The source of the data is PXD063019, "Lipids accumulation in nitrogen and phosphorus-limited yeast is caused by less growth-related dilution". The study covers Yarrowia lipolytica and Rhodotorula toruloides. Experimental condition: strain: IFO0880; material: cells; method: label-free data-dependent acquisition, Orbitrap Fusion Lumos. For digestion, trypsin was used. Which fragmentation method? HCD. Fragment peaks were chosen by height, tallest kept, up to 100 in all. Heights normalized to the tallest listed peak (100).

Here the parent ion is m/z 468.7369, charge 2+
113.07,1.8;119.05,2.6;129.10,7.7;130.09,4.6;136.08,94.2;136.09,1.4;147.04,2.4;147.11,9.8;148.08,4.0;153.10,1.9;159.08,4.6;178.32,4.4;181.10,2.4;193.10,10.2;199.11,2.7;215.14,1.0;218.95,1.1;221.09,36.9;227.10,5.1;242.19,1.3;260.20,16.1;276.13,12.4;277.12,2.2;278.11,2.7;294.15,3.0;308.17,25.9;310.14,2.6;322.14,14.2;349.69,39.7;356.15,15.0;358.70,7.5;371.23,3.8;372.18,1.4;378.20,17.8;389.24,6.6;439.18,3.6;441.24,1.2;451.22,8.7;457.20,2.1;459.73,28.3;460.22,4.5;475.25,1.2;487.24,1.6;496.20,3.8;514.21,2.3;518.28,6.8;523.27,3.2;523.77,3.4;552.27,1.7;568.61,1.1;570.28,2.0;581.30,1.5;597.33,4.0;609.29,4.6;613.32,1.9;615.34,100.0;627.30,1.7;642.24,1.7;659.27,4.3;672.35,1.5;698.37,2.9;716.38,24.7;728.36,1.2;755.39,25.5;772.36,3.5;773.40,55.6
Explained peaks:
y1 +K: 147.11
y2 +L: 260.20
y3 +E: 389.24
y4 +E: 518.28
y5 +P: 615.34
y5^2: 308.17
y6 +T: 716.38
y6^2: 358.70
y7 +G: 773.40
b2 +YG: 221.09
b3 +T: 322.14
y1-H2O: 129.10
y1-NH3: 130.09
y2-H2O: 242.19
y3-H2O: 371.23
y5-H2O: 597.33
y6-H2O: 698.37
y6-H2O^2: 349.69
y7-H2O: 755.39
y7-H2O^2: 378.20
b6-H2O: 659.27
b7-H2O: 772.36
a2: 193.10
a3: 294.15
prec-H2O^2: 459.73
prec-NH3^2: 460.22
internal GT: 159.08
internal TP-H2O: 181.10
internal TP: 199.11
internal PE: 227.10
internal PEE: 356.15
internal EEL: 372.18
imm. Y: 136.08
Best hit: YGTPEELK (firm, 99%)
Molecular formula: C42H65N9O15
Precursor error: -0.8 ppm
Intensity explained: 87%
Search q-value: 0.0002
Precursor neutral mass: 935.459 Da
Residues whose order the peaks leave open: none